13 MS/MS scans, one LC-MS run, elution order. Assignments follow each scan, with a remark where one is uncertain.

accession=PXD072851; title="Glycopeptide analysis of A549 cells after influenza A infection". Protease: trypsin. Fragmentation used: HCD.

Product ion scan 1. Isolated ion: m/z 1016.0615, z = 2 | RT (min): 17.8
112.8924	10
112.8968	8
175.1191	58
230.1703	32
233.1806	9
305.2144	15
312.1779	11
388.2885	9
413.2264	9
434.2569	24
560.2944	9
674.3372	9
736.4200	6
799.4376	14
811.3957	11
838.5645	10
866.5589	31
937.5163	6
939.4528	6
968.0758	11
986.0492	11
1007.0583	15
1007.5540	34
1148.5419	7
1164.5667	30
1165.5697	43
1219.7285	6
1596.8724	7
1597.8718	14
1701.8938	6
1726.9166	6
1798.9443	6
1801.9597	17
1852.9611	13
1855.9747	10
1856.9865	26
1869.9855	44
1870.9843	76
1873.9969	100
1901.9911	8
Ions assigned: 175.1191 y1, 312.1779 y2, 413.2264 y3, 560.2944 y4, 674.3372 y5, 811.3957 y6, 939.4528 y7, 1164.5667 y9, 1596.8724 y10, 434.2569 b1, 866.5589 b2, 1219.7285 b5, 838.5645 a2, 1007.0583 parent-NH3 2+, 305.2144 tag ion, 1007.5540 parent-NH3 2+ iso1, 1165.5697 y9 iso1, 1597.8718 y10 iso1
Likeliest peptide: [+304.2071]-EK[+304.2071]PQQHNFTHR selected as M+1 (prob. 0.98)
Chemical formula: C77[13C]14H142N24[15N]4O24
Calculated monoisotopic mass: 2029.1103 Da
Matched intensity: 44%

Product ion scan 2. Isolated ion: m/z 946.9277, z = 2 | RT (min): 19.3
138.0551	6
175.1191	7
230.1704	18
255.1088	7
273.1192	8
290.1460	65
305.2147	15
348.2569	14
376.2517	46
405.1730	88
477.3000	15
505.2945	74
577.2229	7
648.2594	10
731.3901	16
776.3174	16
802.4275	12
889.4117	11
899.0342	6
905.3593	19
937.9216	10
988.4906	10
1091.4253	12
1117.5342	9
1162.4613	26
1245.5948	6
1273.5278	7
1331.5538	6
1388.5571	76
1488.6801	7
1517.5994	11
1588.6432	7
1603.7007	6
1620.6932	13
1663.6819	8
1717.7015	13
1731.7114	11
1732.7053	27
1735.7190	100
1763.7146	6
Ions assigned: 290.1460 y2, 405.1730 y3, 577.2229 y5, 648.2594 y6, 776.3174 y7, 905.3593 y8, 1091.4253 y10, 1162.4613 y11, 1388.5571 y13, 1517.5994 y14, 376.2517 b1, 505.2945 b2, 731.3901 b4, 802.4275 b5, 988.4906 b7, 1117.5342 b8, 1245.5948 b9, 1488.6801 b12, 1603.7007 b13, 273.1192 y2-NH3, 348.2569 a1, 477.3000 a2, 937.9216 parent-H2O 2+, 305.2147 tag ion
Likeliest peptide: [+304.2071]-AEPEAGEEQAGDDRD (prob. 0.99)
Chemical formula: C69[13C]7H118N20[15N]2O34
Calculated monoisotopic mass: 1891.8356 Da
Matched intensity: 70%

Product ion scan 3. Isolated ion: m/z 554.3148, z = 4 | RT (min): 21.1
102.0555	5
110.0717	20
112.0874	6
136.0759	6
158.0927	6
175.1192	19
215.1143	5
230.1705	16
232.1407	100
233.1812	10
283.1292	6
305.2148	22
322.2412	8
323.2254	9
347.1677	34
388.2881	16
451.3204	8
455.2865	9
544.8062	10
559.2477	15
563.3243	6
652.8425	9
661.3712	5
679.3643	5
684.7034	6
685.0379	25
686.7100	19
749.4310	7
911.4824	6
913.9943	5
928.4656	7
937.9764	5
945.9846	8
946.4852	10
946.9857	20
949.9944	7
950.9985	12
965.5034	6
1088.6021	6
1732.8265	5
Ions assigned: 175.1192 y1, 232.1407 y2, 347.1677 y3, 559.2477 y5, 1088.6021 y7, 544.8062 y7 2+, 652.8425 y9 2+, 455.2865 b3 2+, 563.3243 b5 2+, 661.3712 b10 3+, 158.0927 y1-NH3, 215.1143 y2-NH3, 102.0555 immonium E, 112.0874 immonium R-NH3, 305.2148 tag ion
Likeliest peptide: [+304.2071]-GK[+304.2071]DSEPK[+304.2071]PDDGR selected as M+1 (prob. 0.99)
Chemical formula: C76[13C]21H160N20[15N]6O31
Calculated monoisotopic mass: 2212.2269 Da
Matched intensity: 50%

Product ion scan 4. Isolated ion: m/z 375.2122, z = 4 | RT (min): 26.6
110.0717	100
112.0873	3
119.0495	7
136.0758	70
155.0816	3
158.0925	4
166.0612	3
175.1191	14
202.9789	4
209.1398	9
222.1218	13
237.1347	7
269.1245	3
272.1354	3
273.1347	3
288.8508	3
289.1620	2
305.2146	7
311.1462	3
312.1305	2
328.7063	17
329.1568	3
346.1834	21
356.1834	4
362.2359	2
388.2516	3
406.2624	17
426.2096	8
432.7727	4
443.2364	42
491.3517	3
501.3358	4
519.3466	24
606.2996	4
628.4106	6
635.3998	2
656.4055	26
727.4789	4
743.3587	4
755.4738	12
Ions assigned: 175.1191 y1, 289.1620 y2, 346.1834 y3, 443.2364 y4, 222.1218 y4 2+, 606.2996 y5, 743.3587 y6, 406.2624 b1, 519.3466 b2, 656.4055 b3, 328.7063 b3 2+, 755.4738 b4, 158.0925 y1-NH3, 272.1354 y2-NH3, 329.1568 y3-NH3, 426.2096 y4-NH3, 501.3358 b2-H2O, 491.3517 a2, 628.4106 a3, 727.4789 a4, 155.0816 int PG, 209.1398 int HV-CO, 237.1347 int HV, 269.1245 int PGN, 110.0717 immonium H, 112.0873 immonium R-NH3, 136.0758 immonium Y, 305.2146 tag ion
Likeliest peptide: [+304.2071]-TIHVHYPGNR (prob. 0.99)
Chemical formula: C61[13C]7H105N19[15N]2O17
Calculated monoisotopic mass: 1496.8173 Da
Matched intensity: 91%

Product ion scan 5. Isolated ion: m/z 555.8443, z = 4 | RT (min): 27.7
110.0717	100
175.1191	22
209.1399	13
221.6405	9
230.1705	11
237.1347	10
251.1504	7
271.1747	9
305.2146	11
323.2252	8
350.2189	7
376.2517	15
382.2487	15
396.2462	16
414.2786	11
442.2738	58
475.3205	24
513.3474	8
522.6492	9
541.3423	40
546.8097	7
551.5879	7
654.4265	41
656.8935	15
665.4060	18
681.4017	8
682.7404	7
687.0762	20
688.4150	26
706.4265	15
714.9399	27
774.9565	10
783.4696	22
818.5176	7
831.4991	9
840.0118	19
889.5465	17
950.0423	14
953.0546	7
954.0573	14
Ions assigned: 175.1191 y1, 818.5176 y4, 665.4060 y8 2+, 714.9399 y9 2+, 783.4696 y10 2+, 522.6492 y10 3+, 840.0118 y11 2+, 889.5465 y12 2+, 442.2738 b1, 221.6405 b1 2+, 541.3423 b2, 271.1747 b2 2+, 654.4265 b3, 396.2462 b4 2+, 656.8935 y8-NH3 2+, 706.4265 y9-NH3 2+, 774.9565 y10-NH3 2+, 831.4991 y11-NH3 2+, 414.2786 a1, 513.3474 a2, 209.1399 int HV-CO, 237.1347 int HV, 251.1504 int LH, 350.2189 int VLH, 110.0717 immonium H, 305.2146 tag ion
Likeliest peptide: [+304.2071]-HVLHVQLNRPNK[+304.2071]R selected as M+1 (prob. 0.99)
Chemical formula: C86[13C]14H169N29[15N]4O23
Calculated monoisotopic mass: 2218.3420 Da
Matched intensity: 74%

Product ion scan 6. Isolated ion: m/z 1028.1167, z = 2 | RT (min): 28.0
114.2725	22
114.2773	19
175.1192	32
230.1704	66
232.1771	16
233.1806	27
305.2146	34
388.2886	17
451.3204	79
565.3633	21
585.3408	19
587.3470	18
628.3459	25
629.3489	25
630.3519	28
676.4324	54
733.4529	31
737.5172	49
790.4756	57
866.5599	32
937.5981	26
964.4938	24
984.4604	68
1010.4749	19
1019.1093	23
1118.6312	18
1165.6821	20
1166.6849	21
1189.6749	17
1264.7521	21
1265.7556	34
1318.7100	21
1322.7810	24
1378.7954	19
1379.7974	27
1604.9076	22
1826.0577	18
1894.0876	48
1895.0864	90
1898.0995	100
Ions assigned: 451.3204 y1, 676.4324 y4, 733.4529 y5, 790.4756 y6, 737.5172 b1, 866.5599 b2, 937.5981 b3, 1165.6821 b7, 1264.7521 b8, 1378.7954 b10, 1019.1093 parent-NH3 2+, 305.2146 tag ion, 1166.6849 b7 iso1, 1265.7556 b8 iso1, 1379.7974 b10 iso1
Likeliest peptide: [+304.2071]-K[+304.2071]EAGGGGVGGPGAK[+304.2071] selected as M+1 (prob. 0.99)
Chemical formula: C71[13C]21H155N19[15N]6O26
Calculated monoisotopic mass: 2053.2102 Da
Matched intensity: 40%

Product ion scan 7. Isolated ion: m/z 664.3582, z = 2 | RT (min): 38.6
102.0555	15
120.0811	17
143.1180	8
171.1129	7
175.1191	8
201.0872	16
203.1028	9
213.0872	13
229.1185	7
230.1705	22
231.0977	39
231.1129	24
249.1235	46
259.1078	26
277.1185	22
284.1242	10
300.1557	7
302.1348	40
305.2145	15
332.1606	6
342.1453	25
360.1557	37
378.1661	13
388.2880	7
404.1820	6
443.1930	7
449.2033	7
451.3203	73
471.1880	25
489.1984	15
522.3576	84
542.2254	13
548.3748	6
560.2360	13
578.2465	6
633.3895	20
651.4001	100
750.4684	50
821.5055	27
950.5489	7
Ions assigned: 451.3203 y1, 522.3576 y2, 651.4001 y3, 750.4684 y4, 821.5055 y5, 950.5489 y6, 277.1185 b2, 378.1661 b3, 578.2465 b5, 633.3895 y3-H2O, 259.1078 b2-H2O, 360.1557 b3-H2O, 489.1984 b4-H2O, 560.2360 b5-H2O, 102.0555 a1, 249.1235 a2, 143.1180 int AV-CO, 171.1129 int AV, 201.0872 int EA, 203.1028 int TE-CO, 213.0872 int TE-H2O, 229.1185 int VE, 231.0977 int TE, 284.1242 int TEA-H2O, 300.1557 int EAV, 302.1348 int TEA, 449.2033 int FTEA, 120.0811 immonium F, 305.2145 tag ion
Likeliest peptide: EFTEAVEAK[+304.2071] (prob. 0.99)
Chemical formula: C53[13C]7H95N11[15N]2O20
Calculated monoisotopic mass: 1326.6992 Da
Matched intensity: 83%

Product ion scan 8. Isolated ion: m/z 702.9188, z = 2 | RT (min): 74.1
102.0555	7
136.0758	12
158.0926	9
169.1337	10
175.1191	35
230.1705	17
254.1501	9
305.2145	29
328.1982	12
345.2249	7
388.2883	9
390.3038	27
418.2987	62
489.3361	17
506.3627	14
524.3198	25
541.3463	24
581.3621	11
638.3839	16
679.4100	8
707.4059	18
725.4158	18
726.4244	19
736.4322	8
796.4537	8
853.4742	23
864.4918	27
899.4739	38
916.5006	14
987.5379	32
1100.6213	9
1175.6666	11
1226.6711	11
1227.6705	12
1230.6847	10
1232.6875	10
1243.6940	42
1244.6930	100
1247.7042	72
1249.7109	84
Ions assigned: 175.1191 y1, 345.2249 y3, 541.3463 y5, 726.4244 y7, 916.5006 y8, 987.5379 y9, 418.2987 b1, 489.3361 b2, 679.4100 b3, 736.4322 b4, 864.4918 b5, 158.0926 y1-NH3, 328.1982 y3-NH3, 524.3198 y5-NH3, 899.4739 y8-NH3, 390.3038 a1, 254.1501 int PVG, 305.2145 tag ion
Likeliest peptide: [+304.2071]-LAW[+3.9949]GQPVGLR (prob. 0.90)
Chemical formula: C58[13C]7H106N16[15N]2O16
Calculated monoisotopic mass: 1403.8210 Da
Matched intensity: 43%

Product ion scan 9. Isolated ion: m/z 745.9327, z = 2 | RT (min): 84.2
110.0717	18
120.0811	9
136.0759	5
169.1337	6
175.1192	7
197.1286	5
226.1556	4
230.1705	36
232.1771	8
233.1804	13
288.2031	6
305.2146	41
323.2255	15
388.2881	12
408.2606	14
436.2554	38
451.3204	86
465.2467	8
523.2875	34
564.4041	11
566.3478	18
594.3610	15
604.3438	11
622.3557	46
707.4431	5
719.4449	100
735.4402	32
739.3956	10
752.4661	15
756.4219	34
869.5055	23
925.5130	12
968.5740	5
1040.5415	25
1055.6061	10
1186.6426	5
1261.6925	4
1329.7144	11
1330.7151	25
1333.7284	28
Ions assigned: 451.3204 y1, 566.3478 y2, 756.4219 y3, 869.5055 y4, 968.5740 y5, 1055.6061 y6, 436.2554 b1, 523.2875 b2, 622.3557 b3, 735.4402 b4, 925.5130 b5, 1040.5415 b6, 739.3956 y3-NH3, 604.3438 b3-H2O, 408.2606 a1, 594.3610 a3, 707.4431 a4, 305.2146 tag ion
Likeliest peptide: [+304.2071]-MSVIW[+3.9949]DK[+304.2071] (prob. 0.90)
Chemical formula: C55[13C]14H113N11[15N]4O18S
Calculated monoisotopic mass: 1489.8460 Da
Matched intensity: 57%

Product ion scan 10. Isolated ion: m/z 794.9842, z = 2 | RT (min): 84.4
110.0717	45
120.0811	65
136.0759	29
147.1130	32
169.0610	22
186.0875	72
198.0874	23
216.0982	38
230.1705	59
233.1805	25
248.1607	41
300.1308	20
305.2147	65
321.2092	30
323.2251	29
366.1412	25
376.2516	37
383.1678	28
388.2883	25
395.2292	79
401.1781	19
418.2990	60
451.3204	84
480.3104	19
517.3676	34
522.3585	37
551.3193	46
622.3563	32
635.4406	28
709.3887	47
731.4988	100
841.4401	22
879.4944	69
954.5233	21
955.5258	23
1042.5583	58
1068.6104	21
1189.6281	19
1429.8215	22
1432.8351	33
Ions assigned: 451.3204 y1, 522.3585 y2, 635.4406 y3, 376.2516 b1, 841.4401 b5, 954.5233 b6, 731.4988 y4-NH3, 305.2147 tag ion, 955.5258 b6 iso1
Likeliest peptide: [+304.2071]-ASW[+3.9949]TSILAK[+304.2071] (prob. 0.85)
Chemical formula: C60[13C]14H123N13[15N]4O20
Calculated monoisotopic mass: 1587.9481 Da
Matched intensity: 26%

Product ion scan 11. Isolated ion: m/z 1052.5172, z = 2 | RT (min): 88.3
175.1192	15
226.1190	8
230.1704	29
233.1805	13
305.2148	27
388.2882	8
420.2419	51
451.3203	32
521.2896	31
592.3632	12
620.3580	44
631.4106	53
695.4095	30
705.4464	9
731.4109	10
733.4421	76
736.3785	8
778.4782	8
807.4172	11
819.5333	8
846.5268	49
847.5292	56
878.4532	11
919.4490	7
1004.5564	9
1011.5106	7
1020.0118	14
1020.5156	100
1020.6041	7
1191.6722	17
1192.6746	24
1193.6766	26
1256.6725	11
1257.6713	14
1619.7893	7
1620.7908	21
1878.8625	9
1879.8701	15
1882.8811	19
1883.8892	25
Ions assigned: 175.1192 y1, 420.2419 b1, 521.2896 b2, 736.3785 b5, 807.4172 b6, 878.4532 b7, 919.4490 y8-CH4SO, 1619.7893 y16-CH4SO, 1620.7908 b14-CH4SO, 1020.0118 parent-CH4SO 2+, 305.2148 tag ion, 1020.5156 parent-CH4SO 2+ iso1
Likeliest peptide: [+304.2071]-DTSGAAALEM[+15.9949]MSQAMIR selected as M+1 (prob. 0.35); else [+304.2071]-DTSGAAALEMM[+15.9949]SQAMIR selected as M+1 (prob. 0.30); else [+304.2071]-DTSGAAALEMMSQAM[+15.9949]IR selected as M+1 (prob. 0.25)
These differ only in where the modification sits.

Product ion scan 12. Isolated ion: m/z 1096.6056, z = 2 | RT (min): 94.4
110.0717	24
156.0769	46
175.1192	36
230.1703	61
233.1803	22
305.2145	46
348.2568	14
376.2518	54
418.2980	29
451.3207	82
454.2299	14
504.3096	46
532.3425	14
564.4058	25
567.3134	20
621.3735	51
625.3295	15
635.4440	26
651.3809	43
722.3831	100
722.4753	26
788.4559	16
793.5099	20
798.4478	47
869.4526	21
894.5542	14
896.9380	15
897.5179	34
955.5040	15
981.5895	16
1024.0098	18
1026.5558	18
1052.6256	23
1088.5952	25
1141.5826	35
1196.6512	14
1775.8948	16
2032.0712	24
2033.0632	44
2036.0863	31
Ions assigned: 175.1192 y1, 621.3735 y5, 418.2980 b1, 532.3425 b2, 788.4559 b4, 110.0717 immonium H, 305.2145 tag ion
Likeliest peptide: [+304.2071]-LNQQAHQLAFDSVFLR selected as M+1 (prob. 0.80)

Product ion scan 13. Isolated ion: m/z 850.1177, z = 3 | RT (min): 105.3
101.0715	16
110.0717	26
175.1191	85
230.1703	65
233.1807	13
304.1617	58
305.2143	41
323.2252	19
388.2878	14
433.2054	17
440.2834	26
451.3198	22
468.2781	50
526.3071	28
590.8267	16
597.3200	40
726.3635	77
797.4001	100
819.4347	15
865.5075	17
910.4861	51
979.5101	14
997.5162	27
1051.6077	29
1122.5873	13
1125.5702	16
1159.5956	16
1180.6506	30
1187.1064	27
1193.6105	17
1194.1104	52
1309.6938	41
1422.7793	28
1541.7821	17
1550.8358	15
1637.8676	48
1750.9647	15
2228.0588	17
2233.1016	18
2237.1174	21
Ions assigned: 175.1191 y1, 304.1617 y2, 433.2054 y3, 865.5075 y4, 1051.6077 y6, 526.3071 y6 2+, 1180.6506 y7, 590.8267 y7 2+, 1309.6938 y8, 1422.7793 y9, 1550.8358 y10, 1637.8676 y11, 819.4347 y11 2+, 1750.9647 y12, 468.2781 b1, 597.3200 b2, 726.3635 b3, 797.4001 b4, 910.4861 b5, 997.5162 b6, 1125.5702 b7, 979.5101 b6-H2O, 440.2834 a1, 101.0715 immonium Q, 305.2143 tag ion
Likeliest peptide: [+304.2071]-YEEALSQLEESVK[+304.2071]EER selected as M+1 (prob. 0.99)
Chemical formula: C98[13C]14H181N23[15N]4O39
Calculated monoisotopic mass: 2546.3361 Da
Matched intensity: 72%